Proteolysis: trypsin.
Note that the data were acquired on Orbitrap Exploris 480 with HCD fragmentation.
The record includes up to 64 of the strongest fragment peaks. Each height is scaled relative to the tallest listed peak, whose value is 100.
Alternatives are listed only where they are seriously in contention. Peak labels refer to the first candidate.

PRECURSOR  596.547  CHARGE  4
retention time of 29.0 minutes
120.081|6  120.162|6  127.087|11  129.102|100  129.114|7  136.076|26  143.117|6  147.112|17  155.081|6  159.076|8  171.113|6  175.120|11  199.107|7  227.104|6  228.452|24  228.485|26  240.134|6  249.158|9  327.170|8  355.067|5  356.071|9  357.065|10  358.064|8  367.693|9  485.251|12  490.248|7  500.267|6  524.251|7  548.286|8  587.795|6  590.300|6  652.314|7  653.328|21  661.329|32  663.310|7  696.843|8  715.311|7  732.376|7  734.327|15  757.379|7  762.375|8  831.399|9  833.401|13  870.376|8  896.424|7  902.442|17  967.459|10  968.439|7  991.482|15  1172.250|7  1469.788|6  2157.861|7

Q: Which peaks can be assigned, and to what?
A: 147.112 y(1)+, 485.251 y(5)+, 653.328 y(7)+, 327.170 y(7)++, 896.424 y(9)+, 967.459 y(10)+, 661.329 y(13)++, 696.843 y(14)++, 732.376 y(15)++, 757.379 y(22)+++, 548.286 b(4)+, 663.310 b(5)+, 762.375 b(6)+, 833.401 b(7)+, 991.482 b(9)+, 129.102 y(1)-H2O+, 652.314 y(13)-H2O++, 902.442 b(8)-H2O+, 249.158 a(2)+, 240.134 int AAP, 129.114 R immonium, 136.076 Y immonium

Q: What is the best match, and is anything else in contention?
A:
1. LYDRDVASAAPEKAENPAGHGSK (firm, 99%)

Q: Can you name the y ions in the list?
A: y1, y5, y7, y9, y10, y13, y14, y15 and y22.

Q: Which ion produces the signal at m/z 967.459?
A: The ion observed at m/z 967.459 is y(10)+. It represents the last 10 residues (AENPAGHGSK), charge 1+.